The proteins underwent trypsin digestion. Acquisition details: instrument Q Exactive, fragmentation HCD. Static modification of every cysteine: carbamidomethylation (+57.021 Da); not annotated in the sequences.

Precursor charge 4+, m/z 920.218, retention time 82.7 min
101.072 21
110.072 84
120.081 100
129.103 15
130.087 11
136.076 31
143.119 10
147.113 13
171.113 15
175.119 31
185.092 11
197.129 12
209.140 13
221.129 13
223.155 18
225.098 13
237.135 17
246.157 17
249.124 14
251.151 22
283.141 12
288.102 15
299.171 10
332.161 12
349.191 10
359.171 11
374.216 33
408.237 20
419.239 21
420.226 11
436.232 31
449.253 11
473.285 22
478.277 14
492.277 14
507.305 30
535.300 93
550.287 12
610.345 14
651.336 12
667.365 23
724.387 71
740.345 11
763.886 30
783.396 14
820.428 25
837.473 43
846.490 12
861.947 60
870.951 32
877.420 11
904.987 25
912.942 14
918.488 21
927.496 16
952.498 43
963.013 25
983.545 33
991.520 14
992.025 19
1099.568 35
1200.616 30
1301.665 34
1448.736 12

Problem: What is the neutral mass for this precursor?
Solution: Applying (m/z − 1.00728) × 4 yields 3676.843 Da.

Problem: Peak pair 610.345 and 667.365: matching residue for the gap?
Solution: Taking the difference yields 57.020, in agreement with glycine (G), residue mass 57.021.

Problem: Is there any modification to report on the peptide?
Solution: Yes. To be listed: oxidation on M20.

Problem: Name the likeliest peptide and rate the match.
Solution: LGQHVPTLHPTSEELTIAGM(+15.99)TFTTFDLGGHVQAR
Conf.: 0.99
Other candidates: none in contention

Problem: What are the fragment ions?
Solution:
- 101.072: Q immonium
- 110.072: H immonium
- 120.081: F immonium
- 143.119: a2
- 171.113: b2
- 175.119: y1
- 197.129: int. VP
- 209.140: int. HV-28
- 221.129: int. TF-28
- 223.155: int. LH-28
- 237.135: int. HV
- 246.157: y2
- 249.124: int. TF
- 251.151: int. LH
- 299.171: b3
- 374.216: y3
- 408.237: a4
- 419.239: y8^2
- 436.232: b4
- 449.253: int. PTLH
- 473.285: y4
- 492.277: b9^2
- 507.305: a5
- 535.300: b5
- 550.287: y10^2
- 610.345: y5
- 651.336: y12^2
- 667.365: y6
- 724.387: y7
- 763.886: b14^2
- 820.428: b15^2
- 837.473: y8
- 846.490: b8
- 861.947: b16-18^2
- 870.951: b16^2
- 877.420: y16^2
- 912.942: y17^2
- 918.488: b17-18^2
- 927.496: b17^2
- 952.498: y9
- 963.013: b18^2
- 983.545: b9
- 991.520: b19^2
- 992.025: b19^2 iso1
- 1099.568: y10
- 1200.616: y11
- 1301.665: y12
- 1448.736: y13

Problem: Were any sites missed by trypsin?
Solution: There are none.

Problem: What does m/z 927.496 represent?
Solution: That's b17^2 at m/z 927.496, in other words the first 17 residues (LGQHVPTLHPTSEELTI), charge 2+.

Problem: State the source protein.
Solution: Small COPII coat GTPase SAR1B (SAR1B, Q9Y6B6), residues 50 to 83.